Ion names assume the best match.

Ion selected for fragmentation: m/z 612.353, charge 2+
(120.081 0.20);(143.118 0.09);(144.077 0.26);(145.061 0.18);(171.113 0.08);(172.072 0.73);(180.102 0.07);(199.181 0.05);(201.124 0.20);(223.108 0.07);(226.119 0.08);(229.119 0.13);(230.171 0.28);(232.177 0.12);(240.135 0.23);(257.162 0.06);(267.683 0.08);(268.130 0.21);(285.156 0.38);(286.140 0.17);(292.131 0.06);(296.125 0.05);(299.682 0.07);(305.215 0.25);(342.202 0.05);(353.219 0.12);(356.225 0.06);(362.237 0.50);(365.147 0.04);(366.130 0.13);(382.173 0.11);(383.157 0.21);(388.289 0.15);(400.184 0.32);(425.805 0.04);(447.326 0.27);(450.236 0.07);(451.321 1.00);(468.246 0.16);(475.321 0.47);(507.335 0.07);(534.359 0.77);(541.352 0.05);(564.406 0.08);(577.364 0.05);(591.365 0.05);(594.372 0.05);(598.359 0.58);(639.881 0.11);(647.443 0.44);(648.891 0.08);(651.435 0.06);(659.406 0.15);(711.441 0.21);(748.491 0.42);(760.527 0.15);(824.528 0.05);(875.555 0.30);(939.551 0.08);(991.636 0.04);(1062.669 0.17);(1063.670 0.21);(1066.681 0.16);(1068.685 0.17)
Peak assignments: 451.321 is y1, 598.359 is y2, 711.441 is y3, 824.528 is y4, 939.551 is y5, 172.072 is b2, 285.156 is b3, 400.184 is b4, 534.359 is y2-CH4SO, 647.443 is y3-CH4SO, 760.527 is y4-CH4SO, 875.555 is y5-CH4SO, 268.130 is b3-NH3, 382.173 is b4-H2O, 383.157 is b4-NH3, 144.077 is a2, 257.162 is a3, 286.140 is internal GID, 342.202 is internal IDL, 305.215 is cleaved tag
Rank 1: NGIDLLM(ox)K(tmtpro) (confidence 99%)
Calculated monoisotopic mass: 1222.6916 Da
Intensity explained: 52%
Bonds covered: 6 of 7
Precursor neutral mass: 1222.691 Da
Residues the ladder does not order: N1-G2

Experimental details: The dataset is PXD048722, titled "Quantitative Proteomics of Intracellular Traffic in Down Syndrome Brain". Origin (species): Mus musculus. The study asks whether chronic fluoxetine treatment in young adulthood changes the synaptic proteome of the cerebral cortex in the Ts65Dn Down syndrome mouse model compared with euploid littermates. Male trisomic and euploid mice received fluoxetine or water from 28 to 88 days of age (4 per group), and synaptic fractions were compared by multiplexed quantitative proteomics. Sample details: strain: Ts65Dn x B6C3F1 offspring; material: cerebral cortex synaptic fraction; extract: Triton-insoluble synaptic fraction. Digestion: trypsin. Spectrometer: Orbitrap Fusion.